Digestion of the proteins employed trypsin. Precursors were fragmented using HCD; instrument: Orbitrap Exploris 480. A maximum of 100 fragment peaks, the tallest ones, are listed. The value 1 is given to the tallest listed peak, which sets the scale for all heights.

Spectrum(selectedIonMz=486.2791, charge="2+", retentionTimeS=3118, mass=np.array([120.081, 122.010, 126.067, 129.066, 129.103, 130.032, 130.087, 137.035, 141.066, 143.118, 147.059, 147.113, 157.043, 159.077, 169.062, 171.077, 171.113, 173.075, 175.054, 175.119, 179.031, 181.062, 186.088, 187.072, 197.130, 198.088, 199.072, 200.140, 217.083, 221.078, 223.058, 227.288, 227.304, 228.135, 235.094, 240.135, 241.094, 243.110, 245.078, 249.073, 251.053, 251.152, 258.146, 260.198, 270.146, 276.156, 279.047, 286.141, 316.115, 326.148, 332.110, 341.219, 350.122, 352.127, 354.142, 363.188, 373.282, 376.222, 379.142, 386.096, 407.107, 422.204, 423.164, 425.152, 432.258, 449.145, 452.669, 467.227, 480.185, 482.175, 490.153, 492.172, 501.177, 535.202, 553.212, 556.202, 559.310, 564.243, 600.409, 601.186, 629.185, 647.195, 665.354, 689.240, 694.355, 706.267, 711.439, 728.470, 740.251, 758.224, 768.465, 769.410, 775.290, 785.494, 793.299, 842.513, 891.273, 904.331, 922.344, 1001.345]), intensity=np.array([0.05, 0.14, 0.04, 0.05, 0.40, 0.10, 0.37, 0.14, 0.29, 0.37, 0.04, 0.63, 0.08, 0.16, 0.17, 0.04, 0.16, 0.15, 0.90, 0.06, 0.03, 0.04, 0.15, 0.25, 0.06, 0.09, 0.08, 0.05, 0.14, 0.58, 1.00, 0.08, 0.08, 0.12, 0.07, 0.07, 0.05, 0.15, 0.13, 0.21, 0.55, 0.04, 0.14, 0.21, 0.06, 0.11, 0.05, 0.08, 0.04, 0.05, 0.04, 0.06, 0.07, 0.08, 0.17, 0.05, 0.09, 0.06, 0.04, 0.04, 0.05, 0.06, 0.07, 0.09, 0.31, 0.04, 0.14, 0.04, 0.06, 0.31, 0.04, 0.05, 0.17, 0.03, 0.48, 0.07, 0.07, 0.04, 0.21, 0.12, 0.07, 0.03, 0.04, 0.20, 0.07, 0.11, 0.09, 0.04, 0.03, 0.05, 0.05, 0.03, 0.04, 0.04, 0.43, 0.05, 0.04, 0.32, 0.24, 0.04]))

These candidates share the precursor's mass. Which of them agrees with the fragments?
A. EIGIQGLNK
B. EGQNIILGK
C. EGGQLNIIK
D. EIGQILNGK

Answer: C
The number of matched b and y ions is 3 for A, 4 for B, 8 for C and 2 for D.

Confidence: firm, 99%
Labelled peaks: 147.113 [y1], 129.103 [y1-18], 130.087 [y1-17], 187.072 [b2], 260.198 [y2], 600.409 [y5], 169.062 [b2-18], 354.142 [b4-18], 159.077 [a2], 711.439 [y6-17], 373.282 [y3], 694.355 [b7-18], 842.513 [y8], 768.465 [y7-17], 785.494 [y7], 728.470 [y6], 467.227 [b5-18]